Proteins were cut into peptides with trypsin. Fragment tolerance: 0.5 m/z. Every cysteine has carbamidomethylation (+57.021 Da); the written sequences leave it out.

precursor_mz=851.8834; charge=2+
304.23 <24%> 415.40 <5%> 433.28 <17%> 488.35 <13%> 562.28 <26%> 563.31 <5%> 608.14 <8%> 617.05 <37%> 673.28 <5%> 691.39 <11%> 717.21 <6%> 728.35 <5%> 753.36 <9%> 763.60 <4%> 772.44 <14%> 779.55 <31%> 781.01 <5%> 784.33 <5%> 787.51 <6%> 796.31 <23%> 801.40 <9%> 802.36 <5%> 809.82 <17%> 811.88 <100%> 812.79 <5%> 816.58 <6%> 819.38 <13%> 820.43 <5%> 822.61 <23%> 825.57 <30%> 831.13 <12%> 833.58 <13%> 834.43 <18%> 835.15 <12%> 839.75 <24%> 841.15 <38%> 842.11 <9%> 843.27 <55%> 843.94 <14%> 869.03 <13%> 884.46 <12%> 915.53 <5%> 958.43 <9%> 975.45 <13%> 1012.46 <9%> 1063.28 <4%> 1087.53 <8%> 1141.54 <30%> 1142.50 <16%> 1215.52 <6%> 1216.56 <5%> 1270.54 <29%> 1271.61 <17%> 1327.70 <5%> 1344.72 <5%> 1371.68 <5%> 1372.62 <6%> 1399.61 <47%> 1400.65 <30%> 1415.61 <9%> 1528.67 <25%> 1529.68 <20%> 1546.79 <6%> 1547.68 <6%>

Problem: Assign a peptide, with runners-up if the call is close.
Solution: AAQAEQERQEEEER (confident)

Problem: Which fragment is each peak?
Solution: y2+ 304.23 | y3+ 433.28 | y7++ 488.35 | y4+ 562.28 | y4+ isotope 563.31 | y9++ 617.05 | y5-H2O+ 673.28 | y5+ 691.39 | b7+ 728.35 | y12++ 781.01 | y6-H2O+ 801.40 | y13++ 816.58 | y6+ 819.38 | y6+ isotope 820.43 | p-H2O++ 843.27 | b8+ 884.46 | y7-NH3+ 958.43 | y7+ 975.45 | b9+ 1012.46 | y8-NH3+ 1087.53 | b10+ 1141.54 | b10+ isotope 1142.50 | y9-NH3+ 1215.52 | y9-NH3+ isotope 1216.56 | b11+ 1270.54 | b11+ isotope 1271.61 | y10-NH3+ 1344.72 | a12+ 1371.68 | b12+ 1399.61 | b12+ isotope 1400.65 | y11-NH3+ 1415.61 | b13+ 1528.67 | b13+ isotope 1529.68